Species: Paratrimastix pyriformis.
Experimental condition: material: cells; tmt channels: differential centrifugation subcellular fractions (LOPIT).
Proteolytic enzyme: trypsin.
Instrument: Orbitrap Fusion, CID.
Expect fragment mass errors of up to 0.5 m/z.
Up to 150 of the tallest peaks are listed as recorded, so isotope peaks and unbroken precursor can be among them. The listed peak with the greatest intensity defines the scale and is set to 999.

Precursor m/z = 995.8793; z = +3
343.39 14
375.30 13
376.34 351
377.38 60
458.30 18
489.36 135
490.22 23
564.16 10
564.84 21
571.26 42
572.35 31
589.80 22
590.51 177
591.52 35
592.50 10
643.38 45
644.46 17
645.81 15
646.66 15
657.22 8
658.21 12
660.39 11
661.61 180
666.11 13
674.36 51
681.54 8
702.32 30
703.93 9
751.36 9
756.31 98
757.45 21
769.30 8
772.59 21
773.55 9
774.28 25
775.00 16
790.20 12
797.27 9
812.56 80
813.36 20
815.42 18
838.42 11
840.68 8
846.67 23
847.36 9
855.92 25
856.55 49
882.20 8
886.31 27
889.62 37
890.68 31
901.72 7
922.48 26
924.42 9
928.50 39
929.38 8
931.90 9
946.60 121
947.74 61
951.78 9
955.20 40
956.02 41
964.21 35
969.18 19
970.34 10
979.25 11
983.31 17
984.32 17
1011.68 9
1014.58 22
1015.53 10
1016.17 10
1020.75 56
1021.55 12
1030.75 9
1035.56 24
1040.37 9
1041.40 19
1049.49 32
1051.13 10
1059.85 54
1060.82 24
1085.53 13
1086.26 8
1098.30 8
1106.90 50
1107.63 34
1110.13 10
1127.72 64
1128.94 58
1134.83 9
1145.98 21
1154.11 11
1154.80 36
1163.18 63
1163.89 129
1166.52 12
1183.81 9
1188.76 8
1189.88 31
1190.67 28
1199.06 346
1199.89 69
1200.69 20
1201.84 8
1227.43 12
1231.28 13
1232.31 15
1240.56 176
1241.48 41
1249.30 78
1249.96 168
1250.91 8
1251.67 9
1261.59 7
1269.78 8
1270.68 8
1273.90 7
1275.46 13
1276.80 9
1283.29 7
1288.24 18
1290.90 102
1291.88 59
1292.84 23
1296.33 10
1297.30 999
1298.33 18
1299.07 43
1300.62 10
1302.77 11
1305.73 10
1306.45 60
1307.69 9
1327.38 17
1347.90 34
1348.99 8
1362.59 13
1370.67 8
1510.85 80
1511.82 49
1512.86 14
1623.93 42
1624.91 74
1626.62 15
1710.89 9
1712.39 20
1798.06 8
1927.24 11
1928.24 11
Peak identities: 376.34 is y1 +K(tmt), 489.36 is y2 +L, 590.51 is y3 +T, 661.61 is y4 +A, 889.62 is y6 +DL, 946.60 is y7 +G, 1059.85 is y8 +L, 1107.63 is y18^2, 772.59 is b5, 1014.58 is b7 +NQ, 1127.72 is b8 +L, 1290.90 is b9 +Y, 1347.90 is b10 +G, 1510.85 is b11 +Y, 756.31 is b11^2, 1623.93 is b12 +L, 812.56 is b12^2, 964.21 is b15^2 +SSE, 1020.75 is b16^2 +L, 1163.18 is b19^2 +GDL, 1199.06 is b20^2 +A, 1249.30 is b21^2 +T, 955.20 is b15-H2O^2, 1189.88 is b20-H2O^2, 1240.56 is b21-H2O^2 or b21-NH3^2, 377.38 is y1 M+1, 490.22 is y2 M+1, 591.52 is y3 M+1, 773.55 is b5 M+1, 947.74 is y7 M+1, 1015.53 is b7 M+1, 1060.82 is y8 M+1, 1291.88 is b9 M+1, 1348.99 is b10 M+1, 1511.82 is b11 M+1
Ranked matches:
1. (tmt)-LDLSNNQLYGYLSSELGDLATLK(tmt), 0.99
Modifications: a TMT 6/10/11-plex tag on the N-terminus and a TMT 6/10/11-plex tag on K23 | Formula: C128[13C]8H219N29[15N]2O43 | Calculated mass: 2984.6112 Da | Share of listed intensity explained: 46% | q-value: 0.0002 | From protein: Leucine Rich Repeat protein (PAPYR_10877, A0ABQ8U987) | Location: 190-212 | Protein's organism: Paratrimastix pyriformis | Order not fixed by the main ion series: L1-N5, N6-Q7, S13-E15, D18-L19